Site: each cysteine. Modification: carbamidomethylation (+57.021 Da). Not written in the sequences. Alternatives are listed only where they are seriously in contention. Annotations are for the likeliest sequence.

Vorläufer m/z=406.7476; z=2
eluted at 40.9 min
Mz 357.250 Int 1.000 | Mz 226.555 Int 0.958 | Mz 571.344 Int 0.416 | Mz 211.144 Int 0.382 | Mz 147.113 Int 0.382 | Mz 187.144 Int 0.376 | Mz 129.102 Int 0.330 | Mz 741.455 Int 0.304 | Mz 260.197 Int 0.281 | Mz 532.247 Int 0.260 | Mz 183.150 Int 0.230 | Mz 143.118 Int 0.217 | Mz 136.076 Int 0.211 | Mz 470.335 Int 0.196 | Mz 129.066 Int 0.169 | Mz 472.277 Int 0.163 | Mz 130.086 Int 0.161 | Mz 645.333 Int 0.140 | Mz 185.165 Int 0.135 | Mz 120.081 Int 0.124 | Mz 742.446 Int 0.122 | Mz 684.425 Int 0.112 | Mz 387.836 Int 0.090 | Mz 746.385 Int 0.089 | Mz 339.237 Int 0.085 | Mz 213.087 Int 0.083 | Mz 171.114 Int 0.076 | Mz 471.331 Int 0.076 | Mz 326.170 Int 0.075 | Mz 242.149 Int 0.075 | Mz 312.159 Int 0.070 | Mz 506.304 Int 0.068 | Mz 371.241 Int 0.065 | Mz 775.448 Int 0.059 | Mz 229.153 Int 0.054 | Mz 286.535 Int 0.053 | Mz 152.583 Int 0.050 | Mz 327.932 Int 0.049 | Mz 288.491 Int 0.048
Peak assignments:
m/z 357.250: y(3)
m/z 571.344: y(5)
m/z 147.113: y(1)
m/z 129.102: y(1)-H2O
m/z 741.455: y(7)
m/z 260.197: y(2)
m/z 129.066: b(2)
m/z 472.277: y(4)
m/z 130.086: y(1)-NH3
m/z 684.425: y(6)
m/z 339.237: y(3)-H2O
m/z 326.170: internal DPL
m/z 242.149: b(3)
Candidate peptides: {"AGIVDPLK": "99%"}
Mods: none | Molecular formula: C37H65N9O11 | Theoretical neutral mass: 811.4804 Da | Mass error: +0.4 ppm | Neutral mass: 811.481 Da

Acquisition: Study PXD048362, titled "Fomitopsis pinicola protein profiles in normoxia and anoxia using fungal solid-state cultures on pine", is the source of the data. Species sampled: Fomitopsis pinicola. Protease for the digest: trypsin. Instrument | Orbitrap Exploris 480.